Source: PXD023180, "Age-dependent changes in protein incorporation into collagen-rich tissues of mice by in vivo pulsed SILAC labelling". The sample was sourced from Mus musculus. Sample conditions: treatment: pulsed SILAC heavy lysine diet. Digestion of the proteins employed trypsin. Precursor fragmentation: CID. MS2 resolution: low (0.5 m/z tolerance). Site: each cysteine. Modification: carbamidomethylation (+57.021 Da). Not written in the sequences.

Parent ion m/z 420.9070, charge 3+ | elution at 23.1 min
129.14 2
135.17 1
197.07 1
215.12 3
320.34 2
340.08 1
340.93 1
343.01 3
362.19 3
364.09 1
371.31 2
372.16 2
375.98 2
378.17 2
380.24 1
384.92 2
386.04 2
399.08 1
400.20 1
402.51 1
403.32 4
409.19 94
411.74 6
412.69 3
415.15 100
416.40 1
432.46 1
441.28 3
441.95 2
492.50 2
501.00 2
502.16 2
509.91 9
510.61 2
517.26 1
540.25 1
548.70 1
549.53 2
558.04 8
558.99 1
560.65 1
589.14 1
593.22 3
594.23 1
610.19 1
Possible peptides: {"EIHLEHNKLK": "almost certain"}
Formula: C56H93N17O16
Share of listed intensity explained: 45%
Source protein: Asporin (Aspn, Q99MQ4)
Protein positions: 286-295
Protein's organism: Mus musculus
Precursor neutral mass: 1259.699 Da
Order taken from the database: E1-I2, L4-H6, N7-L9
Marked peaks:
y1-H2O	129.14
a2	215.12
b3-H2O	362.19
p-H2O^3+	415.15
y7^2+	441.28
y4	502.16
y8^2+	509.91
b9^2+	558.04